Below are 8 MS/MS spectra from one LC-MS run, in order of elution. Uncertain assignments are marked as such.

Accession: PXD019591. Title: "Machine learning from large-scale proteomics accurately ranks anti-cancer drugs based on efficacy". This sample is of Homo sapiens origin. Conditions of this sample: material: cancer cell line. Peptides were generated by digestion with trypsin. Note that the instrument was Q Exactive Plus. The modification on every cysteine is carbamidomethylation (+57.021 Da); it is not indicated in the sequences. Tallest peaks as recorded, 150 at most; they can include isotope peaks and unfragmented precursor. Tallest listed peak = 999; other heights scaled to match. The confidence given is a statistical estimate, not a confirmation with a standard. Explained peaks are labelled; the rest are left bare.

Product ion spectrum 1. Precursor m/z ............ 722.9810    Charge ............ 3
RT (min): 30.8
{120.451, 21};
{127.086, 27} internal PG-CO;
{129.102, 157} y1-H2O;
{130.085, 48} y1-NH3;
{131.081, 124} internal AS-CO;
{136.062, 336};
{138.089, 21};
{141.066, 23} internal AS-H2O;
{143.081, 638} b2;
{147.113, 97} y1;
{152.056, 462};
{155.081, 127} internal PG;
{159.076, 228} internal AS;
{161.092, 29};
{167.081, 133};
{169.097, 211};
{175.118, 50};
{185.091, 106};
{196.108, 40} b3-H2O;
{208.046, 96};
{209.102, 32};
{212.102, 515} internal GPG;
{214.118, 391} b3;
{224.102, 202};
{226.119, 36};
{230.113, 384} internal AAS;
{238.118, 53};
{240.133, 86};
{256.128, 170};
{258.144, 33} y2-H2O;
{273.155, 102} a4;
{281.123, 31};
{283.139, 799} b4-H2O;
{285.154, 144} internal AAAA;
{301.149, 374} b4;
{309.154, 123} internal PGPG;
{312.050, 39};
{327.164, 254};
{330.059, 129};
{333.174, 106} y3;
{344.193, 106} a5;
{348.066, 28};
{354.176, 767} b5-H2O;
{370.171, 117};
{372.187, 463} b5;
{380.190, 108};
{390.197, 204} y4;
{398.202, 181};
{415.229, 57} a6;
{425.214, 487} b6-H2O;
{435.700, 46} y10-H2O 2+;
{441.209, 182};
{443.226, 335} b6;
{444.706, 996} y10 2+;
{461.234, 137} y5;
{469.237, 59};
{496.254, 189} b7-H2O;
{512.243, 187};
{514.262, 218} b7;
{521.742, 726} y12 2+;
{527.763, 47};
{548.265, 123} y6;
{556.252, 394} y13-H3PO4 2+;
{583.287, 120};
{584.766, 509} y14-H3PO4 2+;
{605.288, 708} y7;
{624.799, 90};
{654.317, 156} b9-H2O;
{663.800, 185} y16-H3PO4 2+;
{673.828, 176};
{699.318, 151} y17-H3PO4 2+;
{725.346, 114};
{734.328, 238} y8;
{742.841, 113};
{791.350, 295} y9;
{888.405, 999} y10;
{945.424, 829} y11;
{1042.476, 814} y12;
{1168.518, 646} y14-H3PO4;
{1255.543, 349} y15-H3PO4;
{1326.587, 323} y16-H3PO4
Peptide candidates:
1. AAASAAAASAASGS(+79.97)PGPGEGSAGGEK, very strong

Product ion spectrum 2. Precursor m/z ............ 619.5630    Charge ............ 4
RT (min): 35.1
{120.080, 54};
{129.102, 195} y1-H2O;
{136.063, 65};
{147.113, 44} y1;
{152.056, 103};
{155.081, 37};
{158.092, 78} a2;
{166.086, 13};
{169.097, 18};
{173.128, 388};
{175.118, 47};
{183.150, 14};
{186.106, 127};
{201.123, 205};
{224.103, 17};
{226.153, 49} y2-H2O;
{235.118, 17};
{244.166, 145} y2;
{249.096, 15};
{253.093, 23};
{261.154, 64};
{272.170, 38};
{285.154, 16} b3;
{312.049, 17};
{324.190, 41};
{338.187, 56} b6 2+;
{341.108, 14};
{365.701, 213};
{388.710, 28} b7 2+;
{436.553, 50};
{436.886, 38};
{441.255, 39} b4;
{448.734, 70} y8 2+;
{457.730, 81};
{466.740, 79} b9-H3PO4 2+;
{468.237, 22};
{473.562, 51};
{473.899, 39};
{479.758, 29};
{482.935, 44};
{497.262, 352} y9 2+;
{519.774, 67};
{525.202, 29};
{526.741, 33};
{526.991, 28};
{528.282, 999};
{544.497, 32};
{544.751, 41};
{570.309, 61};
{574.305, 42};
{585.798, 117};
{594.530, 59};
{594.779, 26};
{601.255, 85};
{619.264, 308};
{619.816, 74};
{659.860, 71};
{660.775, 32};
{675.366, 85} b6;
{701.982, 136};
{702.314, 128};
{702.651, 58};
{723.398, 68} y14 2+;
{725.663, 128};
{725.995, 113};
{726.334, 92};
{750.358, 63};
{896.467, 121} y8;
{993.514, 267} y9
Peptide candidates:
1. NAVRPHTSS(+79.97)PGLGKPPGPCLQPK, moderate
2. NAVRPHTS(+79.97)SPGLGKPPGPCLQPK, very weak
The fragments leave the site open.

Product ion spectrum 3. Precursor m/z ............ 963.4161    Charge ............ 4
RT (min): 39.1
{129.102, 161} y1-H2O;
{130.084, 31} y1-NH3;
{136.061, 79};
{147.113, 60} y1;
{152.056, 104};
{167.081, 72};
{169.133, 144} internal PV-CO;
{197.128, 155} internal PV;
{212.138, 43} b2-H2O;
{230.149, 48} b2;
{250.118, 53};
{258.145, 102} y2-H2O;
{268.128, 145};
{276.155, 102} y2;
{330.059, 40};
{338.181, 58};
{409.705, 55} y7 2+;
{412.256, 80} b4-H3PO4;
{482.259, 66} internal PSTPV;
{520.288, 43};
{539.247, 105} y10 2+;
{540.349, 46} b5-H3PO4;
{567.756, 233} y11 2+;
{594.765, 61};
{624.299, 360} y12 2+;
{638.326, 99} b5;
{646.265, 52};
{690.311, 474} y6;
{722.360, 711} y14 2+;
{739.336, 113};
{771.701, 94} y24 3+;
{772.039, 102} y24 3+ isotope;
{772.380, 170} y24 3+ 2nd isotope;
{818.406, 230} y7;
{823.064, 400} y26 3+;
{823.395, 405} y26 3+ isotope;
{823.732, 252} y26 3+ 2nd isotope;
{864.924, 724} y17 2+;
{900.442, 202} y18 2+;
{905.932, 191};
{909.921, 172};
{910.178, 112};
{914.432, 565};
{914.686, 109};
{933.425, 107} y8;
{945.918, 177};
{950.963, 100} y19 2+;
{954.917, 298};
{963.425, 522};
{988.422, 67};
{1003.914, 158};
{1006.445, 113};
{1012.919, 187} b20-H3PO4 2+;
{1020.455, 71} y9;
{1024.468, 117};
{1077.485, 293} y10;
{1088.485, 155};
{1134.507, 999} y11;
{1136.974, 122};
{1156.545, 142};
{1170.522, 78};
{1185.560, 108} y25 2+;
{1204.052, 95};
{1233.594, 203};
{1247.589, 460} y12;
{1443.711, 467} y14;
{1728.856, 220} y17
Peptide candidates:
1. KTS(+79.97)IKSHMS(+79.97)GS(+79.97)PGPGGSNTAPSTPVIGGSDKPGMEEK, very weak
2. KTS(+79.97)IKS(+79.97)HMSGS(+79.97)PGPGGSNTAPSTPVIGGSDKPGMEEK, very weak
3. KTS(+79.97)IKSHMSGS(+79.97)PGPGGS(+79.97)NTAPSTPVIGGSDKPGMEEK, very weak
4. KTS(+79.97)IKS(+79.97)HMS(+79.97)GSPGPGGSNTAPSTPVIGGSDKPGMEEK, very weak
The fragments leave the site open.

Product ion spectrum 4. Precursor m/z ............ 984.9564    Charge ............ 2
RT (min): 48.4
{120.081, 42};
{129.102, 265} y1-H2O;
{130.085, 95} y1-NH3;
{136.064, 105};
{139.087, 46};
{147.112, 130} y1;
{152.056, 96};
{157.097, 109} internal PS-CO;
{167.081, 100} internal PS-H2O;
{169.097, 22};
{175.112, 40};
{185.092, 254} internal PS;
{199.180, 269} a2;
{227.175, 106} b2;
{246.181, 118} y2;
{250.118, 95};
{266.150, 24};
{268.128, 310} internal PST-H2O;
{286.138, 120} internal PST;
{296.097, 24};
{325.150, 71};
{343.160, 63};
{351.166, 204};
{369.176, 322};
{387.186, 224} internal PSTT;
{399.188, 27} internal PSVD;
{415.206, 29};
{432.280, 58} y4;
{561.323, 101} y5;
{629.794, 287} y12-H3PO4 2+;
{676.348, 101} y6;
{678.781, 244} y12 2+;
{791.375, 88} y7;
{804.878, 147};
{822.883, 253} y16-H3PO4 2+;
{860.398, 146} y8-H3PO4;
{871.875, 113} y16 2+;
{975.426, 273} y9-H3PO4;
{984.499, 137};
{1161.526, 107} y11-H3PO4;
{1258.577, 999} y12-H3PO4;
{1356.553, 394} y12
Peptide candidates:
1. IIPSTTPSVDS(+79.97)DDESVVK, strong

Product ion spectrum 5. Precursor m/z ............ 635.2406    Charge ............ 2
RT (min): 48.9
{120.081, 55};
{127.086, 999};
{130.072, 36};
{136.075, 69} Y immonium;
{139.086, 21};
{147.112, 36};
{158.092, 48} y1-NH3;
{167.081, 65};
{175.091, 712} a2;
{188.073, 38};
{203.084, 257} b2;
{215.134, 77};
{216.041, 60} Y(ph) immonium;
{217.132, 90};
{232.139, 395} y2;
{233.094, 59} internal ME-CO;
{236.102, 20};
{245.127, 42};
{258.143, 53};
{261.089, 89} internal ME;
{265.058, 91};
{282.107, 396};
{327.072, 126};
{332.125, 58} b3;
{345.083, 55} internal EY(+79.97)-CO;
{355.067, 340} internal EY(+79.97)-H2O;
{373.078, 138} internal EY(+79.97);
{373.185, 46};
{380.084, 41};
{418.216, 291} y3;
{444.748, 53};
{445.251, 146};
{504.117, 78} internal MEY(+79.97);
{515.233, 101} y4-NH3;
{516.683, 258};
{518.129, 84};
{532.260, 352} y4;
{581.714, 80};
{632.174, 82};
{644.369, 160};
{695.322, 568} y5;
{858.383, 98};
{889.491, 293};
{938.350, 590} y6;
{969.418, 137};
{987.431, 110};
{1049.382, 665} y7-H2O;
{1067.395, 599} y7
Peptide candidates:
1. AMEY(+79.97)YNWGR, very strong

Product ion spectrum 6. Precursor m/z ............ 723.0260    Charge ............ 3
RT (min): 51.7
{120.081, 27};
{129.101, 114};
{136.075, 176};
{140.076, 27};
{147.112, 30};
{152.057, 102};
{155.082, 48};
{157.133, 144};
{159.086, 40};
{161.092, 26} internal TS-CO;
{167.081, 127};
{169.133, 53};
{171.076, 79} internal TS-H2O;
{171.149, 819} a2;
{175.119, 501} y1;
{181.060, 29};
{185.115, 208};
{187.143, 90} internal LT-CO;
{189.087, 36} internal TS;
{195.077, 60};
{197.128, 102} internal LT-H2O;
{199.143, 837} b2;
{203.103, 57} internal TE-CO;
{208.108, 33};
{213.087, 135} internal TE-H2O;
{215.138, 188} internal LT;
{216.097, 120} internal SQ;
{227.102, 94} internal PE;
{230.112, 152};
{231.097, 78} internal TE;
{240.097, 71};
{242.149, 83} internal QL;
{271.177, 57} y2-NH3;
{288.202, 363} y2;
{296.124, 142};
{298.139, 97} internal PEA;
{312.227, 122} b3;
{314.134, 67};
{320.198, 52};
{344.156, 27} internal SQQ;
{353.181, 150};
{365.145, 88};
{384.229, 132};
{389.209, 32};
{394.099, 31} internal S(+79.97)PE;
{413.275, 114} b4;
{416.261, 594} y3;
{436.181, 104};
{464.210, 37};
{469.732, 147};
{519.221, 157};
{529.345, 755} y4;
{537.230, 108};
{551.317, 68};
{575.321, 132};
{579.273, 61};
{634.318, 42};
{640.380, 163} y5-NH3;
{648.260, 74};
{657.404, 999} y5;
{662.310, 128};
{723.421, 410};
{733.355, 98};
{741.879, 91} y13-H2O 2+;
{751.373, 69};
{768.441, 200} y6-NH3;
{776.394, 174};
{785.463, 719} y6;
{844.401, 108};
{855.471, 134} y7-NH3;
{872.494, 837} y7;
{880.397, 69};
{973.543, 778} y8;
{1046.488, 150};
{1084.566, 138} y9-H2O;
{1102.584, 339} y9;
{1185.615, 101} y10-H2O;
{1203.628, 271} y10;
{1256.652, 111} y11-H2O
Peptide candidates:
1. VVLTSS(+79.97)PEATETSQQLQLR, moderate
2. VVLTS(+79.97)SPEATETSQQLQLR, very weak
3. VVLTSSPEAT(+79.97)ETSQQLQLR, very weak
The fragments leave the site open.

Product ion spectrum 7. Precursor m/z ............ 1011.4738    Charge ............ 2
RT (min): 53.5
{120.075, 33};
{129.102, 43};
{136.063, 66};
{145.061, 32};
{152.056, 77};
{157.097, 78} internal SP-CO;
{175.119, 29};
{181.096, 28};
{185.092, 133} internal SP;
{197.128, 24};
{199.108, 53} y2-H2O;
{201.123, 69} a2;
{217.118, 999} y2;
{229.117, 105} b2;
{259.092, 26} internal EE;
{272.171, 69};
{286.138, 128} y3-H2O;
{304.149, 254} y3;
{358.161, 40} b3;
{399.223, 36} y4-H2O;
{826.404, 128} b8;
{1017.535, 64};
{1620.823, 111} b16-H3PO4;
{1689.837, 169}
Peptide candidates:
1. VEEASPGRPSS(+79.97)VDTLLSPT, very weak
2. VEEASPGRPS(+79.97)SVDTLLSPT, very weak
3. VEEASPGRPSSVDT(+79.97)LLSPT, very weak
The fragments leave the site open.

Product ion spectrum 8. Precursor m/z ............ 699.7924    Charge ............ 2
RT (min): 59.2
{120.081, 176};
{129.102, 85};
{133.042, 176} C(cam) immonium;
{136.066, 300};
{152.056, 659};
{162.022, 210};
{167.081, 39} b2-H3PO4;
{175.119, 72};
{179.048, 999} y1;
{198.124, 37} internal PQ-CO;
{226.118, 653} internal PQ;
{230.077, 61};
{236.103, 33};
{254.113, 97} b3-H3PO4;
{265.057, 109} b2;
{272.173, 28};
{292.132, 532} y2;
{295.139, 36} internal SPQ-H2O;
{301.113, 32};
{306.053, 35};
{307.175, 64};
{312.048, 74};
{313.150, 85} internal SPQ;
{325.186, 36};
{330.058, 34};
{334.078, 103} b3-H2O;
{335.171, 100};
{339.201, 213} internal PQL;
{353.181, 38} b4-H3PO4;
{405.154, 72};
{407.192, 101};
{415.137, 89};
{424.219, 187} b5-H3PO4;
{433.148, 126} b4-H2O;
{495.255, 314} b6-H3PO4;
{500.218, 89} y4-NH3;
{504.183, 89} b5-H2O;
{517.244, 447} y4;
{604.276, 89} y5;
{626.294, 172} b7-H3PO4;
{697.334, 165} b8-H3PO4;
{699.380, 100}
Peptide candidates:
1. S(+79.97)PSVAAMASPQLC, very strong